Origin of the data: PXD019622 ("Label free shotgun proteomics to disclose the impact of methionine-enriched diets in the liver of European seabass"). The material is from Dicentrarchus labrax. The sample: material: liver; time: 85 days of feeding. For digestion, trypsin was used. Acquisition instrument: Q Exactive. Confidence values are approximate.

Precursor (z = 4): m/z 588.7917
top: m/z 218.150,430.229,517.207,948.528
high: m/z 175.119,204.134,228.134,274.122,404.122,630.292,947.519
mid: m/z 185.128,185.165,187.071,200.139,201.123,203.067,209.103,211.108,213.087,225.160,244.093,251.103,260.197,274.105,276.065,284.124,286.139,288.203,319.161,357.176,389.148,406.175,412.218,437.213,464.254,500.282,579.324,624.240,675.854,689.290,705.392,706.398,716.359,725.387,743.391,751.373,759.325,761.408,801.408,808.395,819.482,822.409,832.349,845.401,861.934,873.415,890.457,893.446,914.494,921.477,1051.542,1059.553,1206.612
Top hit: IC(cam)DQISDAVLDAHLKQDPDAK (0.99)
Modifications: carbamidomethylation on C2
Molecular formula: C99H162N28O36S
Theoretical neutral mass: 2351.1427 Da
Precursor mass error: -2.1 ppm
Bond coverage: 12 of 20
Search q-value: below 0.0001
Residues the ladder does not order: I1-C2, S6-D7, L10-A12, K15-D17, P18-D19, A20-K21
Peak labels:
200.139	y2-18
201.123	y2-17
218.150	y2
274.105	int(SDA)
274.122	b2
284.124	int(PDA)
286.139	int(DAV)
357.176	int(DQI)
389.148	b3
404.122	int(C(cam)DQ)
412.218	y4-18
430.229	y4
437.213	int(LDAH)
517.207	b4
630.292	b5
675.854	y12(2+)
725.387	y13(2+)
801.408	y7
832.349	b7
861.934	y16(2+)
914.494	y8
1051.542	y9